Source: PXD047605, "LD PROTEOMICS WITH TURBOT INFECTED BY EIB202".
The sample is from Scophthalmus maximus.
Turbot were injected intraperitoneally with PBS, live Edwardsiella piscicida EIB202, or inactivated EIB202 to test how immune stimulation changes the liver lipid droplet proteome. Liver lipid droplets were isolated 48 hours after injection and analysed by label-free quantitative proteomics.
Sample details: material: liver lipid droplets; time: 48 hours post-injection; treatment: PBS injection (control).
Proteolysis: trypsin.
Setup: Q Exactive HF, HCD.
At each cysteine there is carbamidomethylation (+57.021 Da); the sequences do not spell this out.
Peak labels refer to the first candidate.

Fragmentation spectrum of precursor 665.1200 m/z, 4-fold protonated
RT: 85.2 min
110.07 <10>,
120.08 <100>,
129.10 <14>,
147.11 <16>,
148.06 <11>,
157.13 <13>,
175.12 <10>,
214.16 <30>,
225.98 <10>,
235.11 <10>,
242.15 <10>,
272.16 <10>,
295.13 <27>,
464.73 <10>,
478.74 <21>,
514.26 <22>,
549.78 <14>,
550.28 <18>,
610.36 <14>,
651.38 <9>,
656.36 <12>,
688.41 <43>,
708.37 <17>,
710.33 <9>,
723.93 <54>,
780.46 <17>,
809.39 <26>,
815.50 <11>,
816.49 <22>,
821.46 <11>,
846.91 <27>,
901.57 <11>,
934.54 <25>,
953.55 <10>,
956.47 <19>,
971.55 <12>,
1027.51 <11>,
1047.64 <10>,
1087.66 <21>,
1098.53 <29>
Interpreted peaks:
imm. H 110.07
imm. F 120.08
y1-H2O 129.10
y1 147.11
int(IAG) 242.15
int(VTA) 272.16
b9 2+ 478.74
b10 2+ 514.26
b11 2+ 549.78
b11 2+ M+1 550.28
y11 2+ 610.36
y12-NH3 2+ 651.38
y13 2+ 688.41
y6 708.37
b7 710.33
y14 2+ 723.93
y15 2+ 780.46
b8 809.39
y7 821.46
y8 934.54
b9 956.47
b10 1027.51
y9 1047.64
b11 1098.53
Top candidate: TM[Oxidation]PHVGAVFAAIAGVTAILLHSSIHK
How sure: 99%
Modifications: oxidation on M2
Theoretical neutral mass: 2656.4523 Da
Matched intensity: 68%
Cleavages seen: 13 of 25
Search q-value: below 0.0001
Protein match: Erlin-1 (erlin1, A0A8D3BXW9)
Residues the ladder does not order: T1-A7, G14-V15, T16-A17, H21-H25